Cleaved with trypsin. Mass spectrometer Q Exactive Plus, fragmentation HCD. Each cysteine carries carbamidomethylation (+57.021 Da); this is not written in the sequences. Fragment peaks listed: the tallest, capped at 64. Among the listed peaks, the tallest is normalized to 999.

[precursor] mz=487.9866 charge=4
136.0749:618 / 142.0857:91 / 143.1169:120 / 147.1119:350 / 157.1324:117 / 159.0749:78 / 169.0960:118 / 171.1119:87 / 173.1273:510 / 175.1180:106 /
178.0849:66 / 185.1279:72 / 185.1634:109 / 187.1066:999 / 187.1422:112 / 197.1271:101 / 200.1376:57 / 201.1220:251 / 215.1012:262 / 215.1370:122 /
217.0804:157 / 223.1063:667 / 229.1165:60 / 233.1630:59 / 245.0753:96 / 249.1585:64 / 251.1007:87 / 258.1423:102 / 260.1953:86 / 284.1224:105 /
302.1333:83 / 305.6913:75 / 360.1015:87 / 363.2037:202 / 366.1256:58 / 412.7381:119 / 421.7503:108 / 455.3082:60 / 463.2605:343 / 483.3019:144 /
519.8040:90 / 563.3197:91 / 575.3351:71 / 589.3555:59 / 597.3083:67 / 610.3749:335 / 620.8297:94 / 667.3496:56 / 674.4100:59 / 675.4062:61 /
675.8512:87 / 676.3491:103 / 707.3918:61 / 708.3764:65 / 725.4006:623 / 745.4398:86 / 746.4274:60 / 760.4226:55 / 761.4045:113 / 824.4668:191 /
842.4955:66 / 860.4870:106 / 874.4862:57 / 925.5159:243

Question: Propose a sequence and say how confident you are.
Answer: {"DVSYDEDSITVDGHRIK": 0.99}

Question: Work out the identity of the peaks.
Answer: y1 at 147.11, y2 at 260.20, y5 at 610.37, y5^2 at 305.69, y6 at 725.40, y6^2 at 363.20, y7 at 824.47, y7^2 at 412.74, y8 at 925.52, y8^2 at 463.26, y9^2 at 519.80, y10^2 at 563.32, y11^2 at 620.83, b2 at 215.10, b3 at 302.13, y3-NH3^2 at 200.14, y6-H2O at 707.39, y6-NH3 at 708.38, y12-H2O^2 at 676.35, b3-H2O at 284.12, a2 at 187.11, internal SI-CO at 173.13, internal IT-CO at 187.14, internal IT-H2O at 197.13, internal SI at 201.12, internal IT at 215.14, internal DE-CO at 217.08, internal SY-CO at 223.11, internal DE at 245.08, internal SY at 251.10, internal DED at 360.10, internal SYD at 366.13, immonium Y at 136.07

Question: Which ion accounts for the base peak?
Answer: That's a2 at m/z 187.1066, in other words the first 2 residues (DV), charge 1+, minus CO.

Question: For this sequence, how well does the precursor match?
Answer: The calculated m/z comes out at 487.9866, for an error of -0.1 ppm.

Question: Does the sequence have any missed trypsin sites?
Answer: 1, after R15.

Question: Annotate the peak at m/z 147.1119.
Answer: The peak at m/z 147.1119 belongs to y1, i.e. the last residue (K), charge 1+.